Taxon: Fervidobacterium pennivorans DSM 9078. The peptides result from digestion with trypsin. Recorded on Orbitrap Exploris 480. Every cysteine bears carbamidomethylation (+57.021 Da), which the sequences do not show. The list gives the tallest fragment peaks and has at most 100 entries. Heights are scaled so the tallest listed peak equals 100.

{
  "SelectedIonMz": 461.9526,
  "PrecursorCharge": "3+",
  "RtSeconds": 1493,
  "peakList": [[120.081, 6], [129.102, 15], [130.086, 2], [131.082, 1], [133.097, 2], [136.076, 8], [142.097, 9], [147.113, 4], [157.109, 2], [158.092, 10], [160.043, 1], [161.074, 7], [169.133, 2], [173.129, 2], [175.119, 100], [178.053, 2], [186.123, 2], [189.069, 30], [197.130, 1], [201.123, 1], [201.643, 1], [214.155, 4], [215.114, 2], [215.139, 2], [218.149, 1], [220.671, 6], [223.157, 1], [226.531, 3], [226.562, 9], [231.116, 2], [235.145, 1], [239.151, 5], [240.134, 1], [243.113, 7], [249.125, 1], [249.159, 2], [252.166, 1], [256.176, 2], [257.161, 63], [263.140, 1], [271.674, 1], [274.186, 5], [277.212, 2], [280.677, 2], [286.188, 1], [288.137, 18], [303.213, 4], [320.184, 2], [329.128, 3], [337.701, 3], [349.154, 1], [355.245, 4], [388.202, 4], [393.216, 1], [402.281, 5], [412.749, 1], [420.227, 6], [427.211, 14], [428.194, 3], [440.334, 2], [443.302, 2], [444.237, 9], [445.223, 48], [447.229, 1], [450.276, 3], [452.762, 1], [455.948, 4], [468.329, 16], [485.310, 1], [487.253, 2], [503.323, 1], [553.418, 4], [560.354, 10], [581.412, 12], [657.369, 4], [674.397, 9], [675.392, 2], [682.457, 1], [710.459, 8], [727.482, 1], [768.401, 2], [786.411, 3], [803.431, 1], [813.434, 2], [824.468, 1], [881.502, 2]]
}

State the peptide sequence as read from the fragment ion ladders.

In neutral form, the 3+ precursor at m/z 461.9526 has a mass of 1382.836 Da.

y series, read from the C-terminus, beginning at water plus a proton (19.018):
y1 175.119: +156.101 = R
y2 303.213: +128.094 = K
y3 402.281: +99.068 = V
y4 503.323: +101.042 = T
y5 560.354: +57.031 = G
y6 674.397: +114.043 = N
y7 803.431: +129.034 = E
Difference between MH+ and the last y ion: 580.41 = a gap of unknown composition

Beginning at a proton (1.007), read the b ions from the N-terminus:
b2 256.176: +255.169 = a gap that could be R + V
b3 355.245: +99.069 = V
b4 468.329: +113.084 = L/I
b5 581.412: +113.083 = L/I
b6 710.459: +129.047 = E

So far the sequence reads [gap 255.169]VLLENGTVKR, with masses in place of the unread parts. Any L could be I.

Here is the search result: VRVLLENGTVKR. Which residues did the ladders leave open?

The gap of 255.169 is VR, calculated 255.170.
The peptide's calculated mass is 1382.836 Da.

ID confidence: secure
Peak labels: 175.119 [y1+]; 303.213 [y2+]; 402.281 [y3+]; 201.643 [y3++]; 503.323 [y4+]; 252.166 [y4++]; 560.354 [y5+]; 280.677 [y5++]; 674.397 [y6+]; 337.701 [y6++]; 803.431 [y7+]; 256.176 [b2+]; 355.245 [b3+]; 468.329 [b4+]; 581.412 [b5+]; 710.459 [b6+]; 412.749 [b7++]; 157.109 [y1-H2O+]; 158.092 [y1-NH3+]; 286.188 [y2-NH3+]; 271.674 [y5-H2O++]; 657.369 [y6-NH3+]; 786.411 [y7-NH3+]; 393.216 [y7-H2O++]; 239.151 [b2-NH3+]; 120.081 [b2-NH3++]; 440.334 [a4+]; 553.418 [a5+]; 682.457 [a6+]; 455.948 [precursor-H2O+++]